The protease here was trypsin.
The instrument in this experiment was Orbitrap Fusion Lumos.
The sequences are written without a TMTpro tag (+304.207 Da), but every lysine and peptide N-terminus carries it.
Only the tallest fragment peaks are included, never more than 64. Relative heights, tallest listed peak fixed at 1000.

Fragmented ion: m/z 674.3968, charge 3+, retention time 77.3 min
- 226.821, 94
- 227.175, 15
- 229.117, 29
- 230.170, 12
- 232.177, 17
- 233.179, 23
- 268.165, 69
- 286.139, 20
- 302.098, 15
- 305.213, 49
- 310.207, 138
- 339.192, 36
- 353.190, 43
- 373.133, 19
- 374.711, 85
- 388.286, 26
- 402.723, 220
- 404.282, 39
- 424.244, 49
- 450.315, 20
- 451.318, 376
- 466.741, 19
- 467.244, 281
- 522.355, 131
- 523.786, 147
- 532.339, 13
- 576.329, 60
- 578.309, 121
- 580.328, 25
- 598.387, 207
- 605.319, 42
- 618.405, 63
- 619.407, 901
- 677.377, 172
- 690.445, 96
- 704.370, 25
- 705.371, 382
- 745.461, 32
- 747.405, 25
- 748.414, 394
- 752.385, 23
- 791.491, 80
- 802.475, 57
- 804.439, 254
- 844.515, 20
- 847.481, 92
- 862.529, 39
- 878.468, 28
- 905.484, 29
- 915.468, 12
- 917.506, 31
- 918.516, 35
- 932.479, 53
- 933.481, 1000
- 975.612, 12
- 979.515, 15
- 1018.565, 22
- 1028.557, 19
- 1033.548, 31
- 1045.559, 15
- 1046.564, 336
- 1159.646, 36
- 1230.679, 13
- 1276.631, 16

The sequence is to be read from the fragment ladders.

With m/z 674.3968 and charge 3+, the precursor has a neutral mass of 2020.169 Da.

Take water plus a proton (19.018) as the start and read the y series from the C-terminus:
y1 451.318: +432.300 = K(+304.21)
y2 522.355: +71.037 = A
y3 619.407: +97.052 = P
y4 690.445: +71.038 = A
y5 791.491: +101.046 = T
y6 862.529: +71.038 = A
y7 975.612: +113.083 = L/I
Last y ion to whole peptide (MH+): 1045.56 = a gap that this step does not resolve

b series read N-terminus first; origin at a proton (1.007):
b1 404.282: +403.275 = V with the terminal +304.21
b3 576.329: +172.047 = a mass that would fit D + G
b4 705.371: +129.042 = E
b5 804.439: +99.068 = V
b6 933.481: +129.042 = E
b7 1046.564: +113.083 = L/I
b8 1159.646: +113.082 = L/I
b9 1230.679: +71.033 = A

Result: V[172.047]EVELLATAPAK, incomplete where a mass is shown. L = Leu or Ile.

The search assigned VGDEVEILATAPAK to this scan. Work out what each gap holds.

GD accounts for the 172.047 gap (calc. 172.048).
The whole peptide comes to 2020.170 Da, against 2020.169 measured.

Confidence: almost certain
Peak annotations: y_1 (451.318), y_2 (522.355), y_3 (619.407), y_3²⁺ (310.207), y_4 (690.445), y_5 (791.491), y_6 (862.529), y_7 (975.612), b_1 (404.282), b_3 (576.329), b_4 (705.371), b_5 (804.439), b_6 (933.481), b_7 (1046.564), b_8 (1159.646), b_9 (1230.679), y_6-H2O (844.515), b_6-H2O (915.468), b_7-H2O (1028.557), a_6 (905.484), a_7 (1018.565), internal IL (227.175), internal EV (229.117), internal GDE (302.098), tag ion (305.213)
Likely interfering peptide: TGDVAVADADGFFK/3 at m/z 674.37, with b_3 (578.309), y_2 (598.387), b_4 (677.377), b_5 (748.414), y_4 (802.475), b_6 (847.481), y_5 (917.506), b_7 (918.516), b_8 (1033.548), b_11 (1276.631)